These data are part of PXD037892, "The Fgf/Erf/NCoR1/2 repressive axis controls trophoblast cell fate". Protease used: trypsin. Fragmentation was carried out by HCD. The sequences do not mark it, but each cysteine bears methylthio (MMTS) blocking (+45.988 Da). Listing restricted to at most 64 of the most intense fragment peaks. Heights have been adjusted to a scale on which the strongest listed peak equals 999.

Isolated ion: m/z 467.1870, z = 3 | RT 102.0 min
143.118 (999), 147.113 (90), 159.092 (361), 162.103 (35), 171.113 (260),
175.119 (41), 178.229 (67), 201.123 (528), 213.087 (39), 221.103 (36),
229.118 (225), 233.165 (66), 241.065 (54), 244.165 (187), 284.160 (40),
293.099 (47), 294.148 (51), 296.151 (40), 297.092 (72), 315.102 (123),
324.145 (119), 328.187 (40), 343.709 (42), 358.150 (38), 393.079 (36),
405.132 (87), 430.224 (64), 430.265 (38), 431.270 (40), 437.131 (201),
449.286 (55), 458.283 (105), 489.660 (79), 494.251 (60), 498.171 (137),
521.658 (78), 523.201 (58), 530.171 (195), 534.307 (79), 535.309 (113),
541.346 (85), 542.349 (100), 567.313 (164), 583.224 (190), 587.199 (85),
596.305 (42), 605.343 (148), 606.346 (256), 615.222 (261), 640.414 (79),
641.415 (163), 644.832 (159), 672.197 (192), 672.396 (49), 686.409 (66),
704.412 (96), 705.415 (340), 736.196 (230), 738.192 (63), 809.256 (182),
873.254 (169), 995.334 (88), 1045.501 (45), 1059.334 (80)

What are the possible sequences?
AVGIWHCGSCM(+15.99)K, 99%

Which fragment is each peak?
147.113 y1; 294.148 y2; 587.199 y5; 736.196 y6; 873.254 y7; 437.131 y7(2+); 1059.334 y8; 615.222 y10(2+); 171.113 b2; 523.201 y5-64; 672.197 y6-64; 809.256 y7-64; 405.132 y7-64(2+); 995.334 y8-64; 521.658 y8-17(2+); 583.224 y10-64(2+); 143.118 a2; 494.251 int. GIWH; 159.092 immonium W
Apparently also in the isolation window: DIVALM(+15.99)VR, charge 2, m/z 466.77; its peaks: 175.119 y1; 229.118 b2; 328.187 b3; 534.307 y4; 605.343 y5; 704.412 y6